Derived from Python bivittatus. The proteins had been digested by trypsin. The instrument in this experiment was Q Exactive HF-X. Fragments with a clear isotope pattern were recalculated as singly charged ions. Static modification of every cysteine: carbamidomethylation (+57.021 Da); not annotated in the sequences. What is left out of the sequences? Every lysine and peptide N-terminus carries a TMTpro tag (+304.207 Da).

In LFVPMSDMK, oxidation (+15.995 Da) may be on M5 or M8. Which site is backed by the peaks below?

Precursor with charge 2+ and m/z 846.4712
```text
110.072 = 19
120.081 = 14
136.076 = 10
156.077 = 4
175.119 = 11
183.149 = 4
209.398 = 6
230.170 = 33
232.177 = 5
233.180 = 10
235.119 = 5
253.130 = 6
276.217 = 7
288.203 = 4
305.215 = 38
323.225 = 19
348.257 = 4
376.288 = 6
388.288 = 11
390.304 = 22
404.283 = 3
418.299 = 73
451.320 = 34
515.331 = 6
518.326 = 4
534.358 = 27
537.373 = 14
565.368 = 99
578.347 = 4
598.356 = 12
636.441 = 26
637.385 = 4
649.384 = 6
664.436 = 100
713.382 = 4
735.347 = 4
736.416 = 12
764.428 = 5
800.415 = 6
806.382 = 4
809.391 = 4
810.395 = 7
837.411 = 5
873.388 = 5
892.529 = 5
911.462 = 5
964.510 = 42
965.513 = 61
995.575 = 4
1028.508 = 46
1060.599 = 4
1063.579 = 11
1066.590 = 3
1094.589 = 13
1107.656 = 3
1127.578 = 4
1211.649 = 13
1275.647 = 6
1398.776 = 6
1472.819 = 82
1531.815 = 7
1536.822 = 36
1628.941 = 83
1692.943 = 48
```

The signal assigned to y2+ at 598.356, y4+ at 800.415 and b7+ at 1094.589 is compatible with M8 and not with M5. Site assignment: M8 (LFVPMSDM(+15.99)K).

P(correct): 0.99
Identified fragments:
664.436 → b3+
565.368 → b2+
418.299 → b1+
1028.508 → y6+
964.510 → y6-CH4SO+
305.215 → cleaved tag
451.320 → y1+
534.358 → y2-CH4SO+
636.441 → a3+
390.304 → a1+
120.081 → imm. F
537.373 → a2+
1094.589 → b7+
598.356 → y2+
736.416 → y4-CH4SO+
1063.579 → y7-CH4SO+
649.384 → y3-CH4SO+
800.415 → y4+
892.529 → b5+
713.382 → y3+
1127.578 → y7+
1066.590 → a7+